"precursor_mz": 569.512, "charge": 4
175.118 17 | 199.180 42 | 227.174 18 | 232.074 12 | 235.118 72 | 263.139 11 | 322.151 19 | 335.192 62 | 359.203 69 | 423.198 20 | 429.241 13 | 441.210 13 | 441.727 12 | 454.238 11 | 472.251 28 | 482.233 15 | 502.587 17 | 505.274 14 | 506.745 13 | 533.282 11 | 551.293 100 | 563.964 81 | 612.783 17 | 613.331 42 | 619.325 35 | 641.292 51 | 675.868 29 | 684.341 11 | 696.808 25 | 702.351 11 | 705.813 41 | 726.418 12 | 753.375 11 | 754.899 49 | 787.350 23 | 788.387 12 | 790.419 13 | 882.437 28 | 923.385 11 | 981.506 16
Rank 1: LLMENTYEGPDSHKEGDPSR
Estimated confidence: 90%
Modified residues: none
Explained intensity: 33%
Bond coverage: 9 of 19
From protein: Sister chromatid cohesion protein DCC1 (LOC118237659, A0A9J7GJK9)
Location: 235-254
Taxon: Cricetulus griseus
Order taken from the database: M3-T6, P10-D11, S12-H13, K14-D17, P18-S19
Assignments: 175.118 -> y1 | 199.180 -> a2 | 227.174 -> b2 | 359.203 -> y3 | 482.233 -> internal-SHKE | 506.745 -> y9^2+ | 612.783 -> y11^2+ | 641.292 -> y12^2+ | 684.341 -> b6-H2O | 696.808 -> y13-H2O^2+ | 702.351 -> b6 | 705.813 -> y13^2+ | 787.350 -> y14^2+ | 788.387 -> y7

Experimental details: The analysed material came from Cricetulus griseus. The sample: strain: CHO-K1 (monoclonal antibody producing); material: cells; medium: SFM-II; treatment: 37 °C (no shift). enzyme=trypsin. Spectra were acquired by HCD fragmentation; the instrument was Orbitrap Eclipse.